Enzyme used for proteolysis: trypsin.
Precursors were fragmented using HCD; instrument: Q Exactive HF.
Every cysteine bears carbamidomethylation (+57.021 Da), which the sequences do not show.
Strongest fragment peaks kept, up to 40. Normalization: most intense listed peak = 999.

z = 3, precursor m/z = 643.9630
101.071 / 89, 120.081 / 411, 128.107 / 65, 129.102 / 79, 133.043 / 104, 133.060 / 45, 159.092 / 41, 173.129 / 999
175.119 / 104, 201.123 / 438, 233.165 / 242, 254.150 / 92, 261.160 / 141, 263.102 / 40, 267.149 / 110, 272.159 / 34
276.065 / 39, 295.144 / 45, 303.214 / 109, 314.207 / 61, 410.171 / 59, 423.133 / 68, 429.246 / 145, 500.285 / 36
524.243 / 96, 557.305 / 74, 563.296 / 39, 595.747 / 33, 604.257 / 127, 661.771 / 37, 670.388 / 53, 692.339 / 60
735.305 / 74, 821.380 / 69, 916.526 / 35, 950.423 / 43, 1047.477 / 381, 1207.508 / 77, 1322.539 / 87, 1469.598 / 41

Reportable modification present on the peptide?
No reportable modification.

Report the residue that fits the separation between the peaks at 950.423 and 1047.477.
Difference 97.054, in line with proline (P) (residue mass 97.053).

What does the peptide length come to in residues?
Residue count: 15.

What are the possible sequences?
TVLFFDCPEEEMEKR - confident

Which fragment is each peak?
120.08 (F immonium), 133.04 (C(cam) immonium), 173.13 (a2+), 175.12 (y1+), 201.12 (b2+), 233.17 (int(LF-CO)), 261.16 (int(LF)), 263.10 (int(FD)), 267.15 (int(FF-CO)), 276.07 (int(DC)), 295.14 (int(FF)), 303.21 (y2+), 314.21 (b3+), 410.17 (int(FFD)), 423.13 (int(FDC)), 524.24 (y8++), 563.30 (y4+), 595.75 (y9-NH3++), 604.26 (y9++), 661.77 (y10++), 692.34 (y5+), 735.31 (y11++), 821.38 (y6+), 950.42 (y7+), 1047.48 (y8+), 1207.51 (y9+), 1322.54 (y10+), 1469.60 (y11+)